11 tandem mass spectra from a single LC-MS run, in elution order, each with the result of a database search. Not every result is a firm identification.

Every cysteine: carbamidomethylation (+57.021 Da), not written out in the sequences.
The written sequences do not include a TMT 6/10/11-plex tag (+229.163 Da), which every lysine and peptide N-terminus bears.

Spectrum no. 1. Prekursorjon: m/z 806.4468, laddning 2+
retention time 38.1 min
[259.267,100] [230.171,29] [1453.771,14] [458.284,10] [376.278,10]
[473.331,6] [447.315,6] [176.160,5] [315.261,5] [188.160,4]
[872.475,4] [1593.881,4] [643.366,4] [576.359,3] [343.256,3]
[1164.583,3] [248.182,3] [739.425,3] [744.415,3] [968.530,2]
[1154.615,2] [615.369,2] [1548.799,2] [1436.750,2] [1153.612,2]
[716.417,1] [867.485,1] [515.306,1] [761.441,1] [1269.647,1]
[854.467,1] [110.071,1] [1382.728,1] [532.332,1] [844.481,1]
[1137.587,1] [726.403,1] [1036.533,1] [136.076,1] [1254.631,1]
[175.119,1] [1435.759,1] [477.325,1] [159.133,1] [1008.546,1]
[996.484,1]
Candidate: LDGQTQYEAK at M+1, 99%
Chemical formula: C65[13C]8H117N15[15N]2O23; Theoretical neutral mass: 1609.8717 Da
Fragment matches:
376.278,y1
447.315,y2
576.359,y3
739.425,y4
867.485,y5
968.530,y6
1153.612,y8
343.256,b1
458.284,b2
515.306,b3
643.366,b4
744.415,b5
872.475,b6
1164.583,b8
726.403,b5-H2O
854.467,b6-H2O
315.261,a1
615.369,a4
716.417,a5
844.481,a6
136.076,immonium Y
230.171,intact tag
1154.615,y8 iso1

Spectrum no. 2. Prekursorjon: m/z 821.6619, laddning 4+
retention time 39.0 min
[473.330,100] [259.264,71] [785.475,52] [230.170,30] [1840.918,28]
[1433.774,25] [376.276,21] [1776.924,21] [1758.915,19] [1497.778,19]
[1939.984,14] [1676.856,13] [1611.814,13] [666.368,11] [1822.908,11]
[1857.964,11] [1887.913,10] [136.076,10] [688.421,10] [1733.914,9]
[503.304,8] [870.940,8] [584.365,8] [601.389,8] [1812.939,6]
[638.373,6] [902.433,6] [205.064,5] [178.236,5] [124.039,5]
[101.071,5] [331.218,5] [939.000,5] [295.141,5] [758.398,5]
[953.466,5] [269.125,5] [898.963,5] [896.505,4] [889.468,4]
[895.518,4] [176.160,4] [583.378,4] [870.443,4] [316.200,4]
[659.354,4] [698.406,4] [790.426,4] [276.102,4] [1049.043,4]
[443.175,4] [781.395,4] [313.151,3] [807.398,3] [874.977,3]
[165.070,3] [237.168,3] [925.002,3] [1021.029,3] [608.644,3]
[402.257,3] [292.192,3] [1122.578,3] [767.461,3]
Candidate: TATYM[+31.9898]MKEDNQTVYGM[+15.9949]QPSQPK, 55%; else TATYMM[+31.9898]KEDNQTVYGM[+15.9949]QPSQPK, 35%
Positional isomers that this scan does not fully resolve.
Fragment matches (top candidate):
376.276,y1
473.330,y2
237.168,y2^2
601.389,y3
688.421,y4
785.475,y5
331.218,b1
402.257,b2
503.304,b3
666.368,b4
659.354,b7^2
781.395,b9^2
902.433,b11^2
583.378,y3-H2O
584.365,y3-NH3
767.461,y5-H2O
895.518,y6-H2O
896.505,y6-NH3
638.373,a4
295.141,internal-QPS-H2O
313.151,internal-QPS
101.071,immonium Q
136.076,immonium Y
230.170,intact tag

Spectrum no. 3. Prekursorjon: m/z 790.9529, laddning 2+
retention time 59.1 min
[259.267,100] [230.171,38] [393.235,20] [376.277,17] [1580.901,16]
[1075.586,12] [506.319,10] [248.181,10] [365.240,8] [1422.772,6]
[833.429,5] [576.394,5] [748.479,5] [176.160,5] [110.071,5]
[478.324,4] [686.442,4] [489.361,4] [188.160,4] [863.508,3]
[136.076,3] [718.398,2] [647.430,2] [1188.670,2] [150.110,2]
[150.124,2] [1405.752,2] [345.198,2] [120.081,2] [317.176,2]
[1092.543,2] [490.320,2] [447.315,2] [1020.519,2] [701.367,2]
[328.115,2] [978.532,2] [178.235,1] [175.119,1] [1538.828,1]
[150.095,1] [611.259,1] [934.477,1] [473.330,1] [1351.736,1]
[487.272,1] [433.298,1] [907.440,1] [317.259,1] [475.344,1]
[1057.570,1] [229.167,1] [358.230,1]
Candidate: YLPDDTASIK, 99%
Chemical formula: C66[13C]8H119N13[15N]2O22; Theoretical neutral mass: 1579.8863 Da
Fragment matches:
376.277,y1
489.361,y2
576.394,y3
647.430,y4
748.479,y5
863.508,y6
978.532,y7
1075.586,y8
1188.670,y9
393.235,b1
506.319,b2
718.398,b4
833.429,b5
934.477,b6
1092.543,b8
1057.570,y8-H2O
365.240,a1
478.324,a2
1580.901,parent
328.115,internal-PDD
136.076,immonium Y
230.171,intact tag

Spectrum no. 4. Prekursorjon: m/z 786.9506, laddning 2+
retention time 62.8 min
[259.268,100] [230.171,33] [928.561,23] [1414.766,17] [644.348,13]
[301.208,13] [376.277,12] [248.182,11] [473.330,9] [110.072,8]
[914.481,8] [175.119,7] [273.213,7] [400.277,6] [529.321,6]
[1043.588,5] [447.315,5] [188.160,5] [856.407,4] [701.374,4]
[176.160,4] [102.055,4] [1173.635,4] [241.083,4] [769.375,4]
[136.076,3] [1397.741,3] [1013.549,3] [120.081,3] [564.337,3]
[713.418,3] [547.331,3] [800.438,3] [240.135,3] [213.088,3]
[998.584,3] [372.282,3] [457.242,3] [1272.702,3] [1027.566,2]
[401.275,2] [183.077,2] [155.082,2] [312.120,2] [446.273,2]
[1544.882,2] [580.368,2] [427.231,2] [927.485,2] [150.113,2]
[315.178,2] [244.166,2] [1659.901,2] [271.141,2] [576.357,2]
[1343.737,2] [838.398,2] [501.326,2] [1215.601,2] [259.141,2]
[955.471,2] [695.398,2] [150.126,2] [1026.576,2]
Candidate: AVEDGVNVIGLTR at M+1, 99%
Chemical formula: C65[13C]4H119N18[15N]O22; Theoretical neutral mass: 1570.8882 Da
Fragment matches:
175.119,y1
446.273,y4
928.561,y9
1043.588,y10
301.208,b1
400.277,b2
529.321,b3
644.348,b4
701.374,b5
800.438,b6
914.481,b7
1013.549,b8
259.141,y2-NH3
273.213,a1
372.282,a2
501.326,a3
271.141,internal-GVN
102.055,immonium E
230.171,intact tag

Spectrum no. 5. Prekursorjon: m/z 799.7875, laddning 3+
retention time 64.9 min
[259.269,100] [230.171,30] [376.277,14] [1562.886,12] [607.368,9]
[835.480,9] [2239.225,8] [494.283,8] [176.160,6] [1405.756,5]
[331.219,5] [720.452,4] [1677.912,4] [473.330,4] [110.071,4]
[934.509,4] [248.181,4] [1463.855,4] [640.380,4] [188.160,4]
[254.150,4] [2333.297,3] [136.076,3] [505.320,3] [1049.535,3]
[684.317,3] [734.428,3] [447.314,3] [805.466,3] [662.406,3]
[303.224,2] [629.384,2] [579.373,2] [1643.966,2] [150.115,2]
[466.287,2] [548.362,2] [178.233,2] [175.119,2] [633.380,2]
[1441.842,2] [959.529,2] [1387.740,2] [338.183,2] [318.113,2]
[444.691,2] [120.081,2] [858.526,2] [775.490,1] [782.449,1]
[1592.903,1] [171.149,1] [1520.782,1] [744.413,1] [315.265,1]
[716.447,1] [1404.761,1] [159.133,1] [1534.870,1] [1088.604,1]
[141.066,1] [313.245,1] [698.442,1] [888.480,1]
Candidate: TYLIN[+0.9840]GKVDEATQEK, 99%
Chemical formula: C98[13C]12H180N21[15N]3O34; Theoretical neutral mass: 2396.3407 Da
Fragment matches:
376.277,y1
505.320,y2
633.380,y3
734.428,y4
805.466,y5
934.509,y6
1049.535,y7
1562.886,y10
1677.912,y11
331.219,b1
494.283,b2
607.368,b3
720.452,b4
835.480,b5
1463.855,b9
1592.903,b10
303.224,a1
466.287,a2
579.373,a3
629.384,internal-N[+0.9840]GKV
136.076,immonium Y
230.171,intact tag

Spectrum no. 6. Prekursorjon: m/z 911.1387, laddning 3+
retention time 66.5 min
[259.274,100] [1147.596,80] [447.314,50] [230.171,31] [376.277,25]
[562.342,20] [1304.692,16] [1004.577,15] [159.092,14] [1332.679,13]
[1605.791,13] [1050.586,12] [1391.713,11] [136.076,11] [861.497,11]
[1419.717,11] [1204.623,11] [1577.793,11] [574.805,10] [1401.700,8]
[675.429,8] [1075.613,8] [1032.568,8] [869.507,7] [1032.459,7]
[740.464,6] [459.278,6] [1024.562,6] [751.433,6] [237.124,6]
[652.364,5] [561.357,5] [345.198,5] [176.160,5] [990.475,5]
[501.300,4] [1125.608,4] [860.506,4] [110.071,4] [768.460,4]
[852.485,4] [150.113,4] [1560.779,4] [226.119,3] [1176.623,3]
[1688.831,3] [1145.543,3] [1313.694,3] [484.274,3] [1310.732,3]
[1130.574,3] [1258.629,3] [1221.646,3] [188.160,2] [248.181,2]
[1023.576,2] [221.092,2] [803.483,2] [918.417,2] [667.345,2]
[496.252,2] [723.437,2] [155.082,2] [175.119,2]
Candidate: DRPAVTYN[+0.9840]GQSWTYGELNAK at M+2, 90%
Chemical formula: C116[13C]8H187N29[15N]2O38; Theoretical neutral mass: 2728.3862 Da
Fragment matches:
376.277,y1
447.314,y2
561.357,y3
803.483,y5
860.506,y6
1023.576,y7
345.198,b1
501.300,b2
768.460,b5
869.507,b6
1032.568,b7
1147.596,b8
1204.623,b9
1332.679,b10
1419.717,b11
1605.791,b12
484.274,b2-NH3
652.364,b4-NH3
751.433,b5-NH3
852.485,b6-NH3
1130.574,b8-NH3
1401.700,b11-H2O
1688.831,b13-H2O
740.464,a5
1004.577,a7
1176.623,a9
1304.692,a10
1391.713,a11
1577.793,a12
221.092,internal-YG
136.076,immonium Y
159.092,immonium W
230.171,intact tag

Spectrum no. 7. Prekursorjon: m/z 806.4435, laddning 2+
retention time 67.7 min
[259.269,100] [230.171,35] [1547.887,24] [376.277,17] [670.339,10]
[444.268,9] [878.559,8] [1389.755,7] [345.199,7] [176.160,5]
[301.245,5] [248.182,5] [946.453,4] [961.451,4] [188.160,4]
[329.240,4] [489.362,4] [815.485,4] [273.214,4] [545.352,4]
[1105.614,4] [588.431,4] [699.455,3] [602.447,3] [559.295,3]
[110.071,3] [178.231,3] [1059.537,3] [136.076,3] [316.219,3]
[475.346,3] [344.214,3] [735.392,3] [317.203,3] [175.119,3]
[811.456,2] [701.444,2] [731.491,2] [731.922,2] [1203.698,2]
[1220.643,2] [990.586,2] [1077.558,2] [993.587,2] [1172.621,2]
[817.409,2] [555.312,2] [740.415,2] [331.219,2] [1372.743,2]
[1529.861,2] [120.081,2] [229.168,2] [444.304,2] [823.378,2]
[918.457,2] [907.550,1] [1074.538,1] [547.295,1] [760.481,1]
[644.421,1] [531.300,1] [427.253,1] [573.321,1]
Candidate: NM[+15.9949]QN[+0.9840]FELLK, 75%; else N[+0.9840]M[+15.9949]QNFELLK, 10%
Positional isomers that this scan does not fully resolve.
Fragment matches (top candidate):
376.277,y1
489.362,y2
602.447,y3
731.491,y4
878.559,y5
993.587,y6
344.214,b1
427.253,b2-CH4SO
555.312,b3-CH4SO
670.339,b4-CH4SO
817.409,b5-CH4SO
946.453,b6-CH4SO
1059.537,b7-CH4SO
1172.621,b8-CH4SO
316.219,a1
120.081,immonium F
230.171,intact tag

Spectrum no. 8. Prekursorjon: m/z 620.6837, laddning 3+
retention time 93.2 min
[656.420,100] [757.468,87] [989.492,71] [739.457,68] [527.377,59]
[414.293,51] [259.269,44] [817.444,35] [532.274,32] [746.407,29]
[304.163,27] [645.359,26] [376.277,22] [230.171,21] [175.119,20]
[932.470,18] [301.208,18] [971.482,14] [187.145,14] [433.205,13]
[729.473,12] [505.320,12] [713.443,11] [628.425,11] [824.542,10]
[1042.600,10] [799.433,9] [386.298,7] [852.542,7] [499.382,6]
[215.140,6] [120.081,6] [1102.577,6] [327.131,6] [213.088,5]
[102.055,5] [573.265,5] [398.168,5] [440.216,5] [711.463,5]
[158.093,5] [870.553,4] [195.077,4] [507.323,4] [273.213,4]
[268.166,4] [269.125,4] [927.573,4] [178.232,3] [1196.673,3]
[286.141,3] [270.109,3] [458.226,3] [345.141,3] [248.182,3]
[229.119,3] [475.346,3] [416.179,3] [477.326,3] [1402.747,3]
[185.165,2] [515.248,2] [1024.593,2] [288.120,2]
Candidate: ALLETIGDATLVEER at M+1, 99%
Chemical formula: C78[13C]4H140N19[15N]O28; Theoretical neutral mass: 1858.0250 Da
Fragment matches:
175.119,y1
304.163,y2
433.205,y3
532.274,y4
645.359,y5
746.407,y6
817.444,y7
932.470,y8
989.492,y9
1102.577,y10
301.208,b1
414.293,b2
527.377,b3
656.420,b4
757.468,b5
870.553,b6
927.573,b7
1042.600,b8
158.093,y1-NH3
416.179,y3-NH3
515.248,y4-NH3
799.433,y7-H2O
458.226,y8-NH3^2
971.482,y9-H2O
739.457,b5-H2O
852.542,b6-H2O
1024.593,b8-H2O
1196.673,b10-H2O
273.213,a1
386.298,a2
499.382,a3
628.425,a4
729.473,a5
187.145,internal-TI-CO
215.140,internal-TI
229.119,internal-VE
270.109,internal-DAT-H2O
286.141,internal-IGD
288.120,internal-DAT
345.141,internal-GDAT
102.055,immonium E
230.171,intact tag

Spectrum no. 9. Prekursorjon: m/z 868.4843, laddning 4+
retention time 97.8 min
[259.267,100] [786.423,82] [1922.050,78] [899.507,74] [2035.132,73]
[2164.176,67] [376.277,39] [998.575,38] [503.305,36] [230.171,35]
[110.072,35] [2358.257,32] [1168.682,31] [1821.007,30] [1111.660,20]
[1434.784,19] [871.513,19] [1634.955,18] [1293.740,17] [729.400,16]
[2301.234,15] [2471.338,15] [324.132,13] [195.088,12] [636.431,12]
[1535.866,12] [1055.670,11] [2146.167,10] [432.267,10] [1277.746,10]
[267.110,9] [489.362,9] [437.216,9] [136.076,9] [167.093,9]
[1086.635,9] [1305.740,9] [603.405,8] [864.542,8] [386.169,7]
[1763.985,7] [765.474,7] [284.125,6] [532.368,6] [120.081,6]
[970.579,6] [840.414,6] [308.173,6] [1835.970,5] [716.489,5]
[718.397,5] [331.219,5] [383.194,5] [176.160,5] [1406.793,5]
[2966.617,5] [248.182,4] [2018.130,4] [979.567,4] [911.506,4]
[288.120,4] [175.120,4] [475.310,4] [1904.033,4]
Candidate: TTAPEGLVLGHEITGEVIETGRDVEFIK at M+2, 99%
Chemical formula: C149[13C]8H256N36[15N]2O49; Theoretical neutral mass: 3467.8917 Da
Fragment matches:
376.277,y1
489.362,y2
636.431,y3
765.474,y4
864.542,y5
979.567,y6
1293.740,y9
1535.866,y11
1763.985,y13
1821.007,y14
1922.050,y15
2035.132,y16
2164.176,y17
2301.234,y18
2358.257,y19
2471.338,y20
2966.617,y25
331.219,b1
432.267,b2
503.305,b3
729.400,b5
786.423,b6
899.507,b7
998.575,b8
1111.660,b9
1168.682,b10
1305.740,b11
1434.784,b12
1904.033,y15-H2O
2146.167,y17-H2O
475.310,a3
871.513,a7
970.579,a8
1277.746,a11
1406.793,a12
167.093,internal-GH-CO
195.088,internal-GH
267.110,internal-HE
284.125,internal-PEG
288.120,internal-TGE
308.173,internal-LGH
324.132,internal-GHE
437.216,internal-LGHE
110.072,immonium H
120.081,immonium F
230.171,intact tag

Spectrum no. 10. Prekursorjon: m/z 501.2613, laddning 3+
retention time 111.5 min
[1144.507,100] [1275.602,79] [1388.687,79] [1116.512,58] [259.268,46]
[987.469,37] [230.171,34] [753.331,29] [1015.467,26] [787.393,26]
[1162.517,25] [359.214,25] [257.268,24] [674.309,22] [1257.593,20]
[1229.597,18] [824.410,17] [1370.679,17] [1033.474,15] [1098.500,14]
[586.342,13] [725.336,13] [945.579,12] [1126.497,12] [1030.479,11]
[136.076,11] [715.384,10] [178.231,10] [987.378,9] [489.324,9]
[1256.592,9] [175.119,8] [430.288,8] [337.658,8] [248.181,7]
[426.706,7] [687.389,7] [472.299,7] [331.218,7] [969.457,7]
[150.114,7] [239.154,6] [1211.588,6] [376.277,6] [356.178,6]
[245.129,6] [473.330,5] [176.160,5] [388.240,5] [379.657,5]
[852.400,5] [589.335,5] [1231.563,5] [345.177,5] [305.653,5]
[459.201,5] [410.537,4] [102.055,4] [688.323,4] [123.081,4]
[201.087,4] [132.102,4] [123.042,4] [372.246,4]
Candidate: ELNEVYELLL with a calcium ion in place of two protons (+37.947 Da) (unlocalised), 90%
Fragment matches:
132.102,y1
1030.479,y8
359.214,b1
472.299,b2
586.342,b3
753.331,b4
852.400,b5
1015.467,b6
1144.507,b7
1257.593,b8
1370.679,b9
1126.497,b7-H2O
331.218,a1
725.336,a4
824.410,a5
987.469,a6
1116.512,a7
1229.597,a8
102.055,immonium E
136.076,immonium Y
230.171,intact tag

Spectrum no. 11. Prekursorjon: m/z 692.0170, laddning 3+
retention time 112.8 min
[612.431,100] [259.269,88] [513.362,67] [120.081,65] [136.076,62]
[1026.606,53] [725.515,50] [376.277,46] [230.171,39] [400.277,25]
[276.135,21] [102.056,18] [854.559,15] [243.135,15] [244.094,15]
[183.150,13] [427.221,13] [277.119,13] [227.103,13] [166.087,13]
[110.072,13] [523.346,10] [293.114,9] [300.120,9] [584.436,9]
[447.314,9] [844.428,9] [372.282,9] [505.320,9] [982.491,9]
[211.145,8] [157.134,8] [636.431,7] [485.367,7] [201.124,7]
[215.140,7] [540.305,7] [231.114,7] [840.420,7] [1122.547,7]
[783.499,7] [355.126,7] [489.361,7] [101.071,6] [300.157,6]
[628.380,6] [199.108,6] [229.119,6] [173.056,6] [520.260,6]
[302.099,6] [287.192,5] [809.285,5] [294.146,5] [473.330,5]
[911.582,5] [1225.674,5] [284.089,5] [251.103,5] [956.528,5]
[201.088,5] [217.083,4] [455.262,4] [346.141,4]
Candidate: GILVLEGDYEAGDAFQF at M+1, 99%
Chemical formula: C93[13C]4H142N19[15N]O30; Theoretical neutral mass: 2072.0305 Da
Fragment matches:
166.087,y1
294.146,y2
287.192,b1
400.277,b2
513.362,b3
612.431,b4
725.515,b5
854.559,b6
911.582,b7
1026.606,b8
276.135,y2-H2O
277.119,y2-NH3
372.282,a2
485.367,a3
584.436,a4
173.056,internal-GD
201.088,internal-EA
215.140,internal-LE-CO
243.135,internal-LE
244.094,internal-AGD
284.089,internal-EGD-H2O
293.114,internal-YE
300.157,internal-LEG
302.099,internal-EGD
101.071,immonium Q
102.056,immonium E
120.081,immonium F
136.076,immonium Y
230.171,intact tag

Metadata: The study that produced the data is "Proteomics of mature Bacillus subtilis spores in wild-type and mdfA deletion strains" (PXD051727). The sample originates from Bacillus subtilis PY79. The sample: strain: PY79; material: mature spores; extract: high pH reversed-phase peptide fraction; fraction: 3. Protease: trypsin. Instrument: Orbitrap Fusion.